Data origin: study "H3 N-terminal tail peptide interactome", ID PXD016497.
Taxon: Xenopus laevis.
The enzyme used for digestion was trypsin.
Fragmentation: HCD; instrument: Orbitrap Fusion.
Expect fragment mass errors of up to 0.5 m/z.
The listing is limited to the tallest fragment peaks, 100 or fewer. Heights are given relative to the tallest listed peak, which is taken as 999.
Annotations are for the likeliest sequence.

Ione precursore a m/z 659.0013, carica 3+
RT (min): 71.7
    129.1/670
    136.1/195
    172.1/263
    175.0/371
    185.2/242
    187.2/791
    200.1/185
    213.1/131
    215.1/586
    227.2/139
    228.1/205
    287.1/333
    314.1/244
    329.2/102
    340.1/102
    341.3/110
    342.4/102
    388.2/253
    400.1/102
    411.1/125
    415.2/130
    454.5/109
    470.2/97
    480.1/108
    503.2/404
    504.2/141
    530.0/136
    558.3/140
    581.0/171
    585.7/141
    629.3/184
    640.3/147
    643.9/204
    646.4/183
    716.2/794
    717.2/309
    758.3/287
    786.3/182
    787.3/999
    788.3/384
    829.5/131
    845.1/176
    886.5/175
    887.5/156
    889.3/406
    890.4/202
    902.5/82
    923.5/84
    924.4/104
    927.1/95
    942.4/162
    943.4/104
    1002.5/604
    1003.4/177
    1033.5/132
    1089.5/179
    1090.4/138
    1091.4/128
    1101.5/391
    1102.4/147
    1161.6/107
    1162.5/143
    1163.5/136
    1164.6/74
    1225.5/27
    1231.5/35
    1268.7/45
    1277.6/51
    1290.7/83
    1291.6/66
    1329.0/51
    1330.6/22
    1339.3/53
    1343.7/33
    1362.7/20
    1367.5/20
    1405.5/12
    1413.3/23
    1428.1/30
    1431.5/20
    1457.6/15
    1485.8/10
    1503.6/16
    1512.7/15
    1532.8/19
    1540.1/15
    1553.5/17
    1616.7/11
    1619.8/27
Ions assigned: y1 175.0 | y3 388.2 | y4 503.2 | y7 716.2 | y8 787.3 | y9 886.5 | y10 1033.5 | y11 1162.5 | y12 1290.7 | y16^2 845.1 | y17^2 902.5 | b2 172.1 | b3 287.1 | b4 400.1 | b9 942.4 | b10 1089.5 | b9-H2O 924.4 | y4 M+1 504.2 | y7 M+1 717.2 | b9 M+1 943.4 | b10 M+1 1090.4 | y12 M+1 1291.6
Hits:
#1 NGDLDAVKEFVAGGVDVNR	0.99
Modified residues: none
Formula: C84H135N25O30
Error: +0.7 ppm
Bonds covered: 12 of 18
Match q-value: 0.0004
Source protein: Myotrophin (mtpn, Q7T0Q1)
Location: 12-30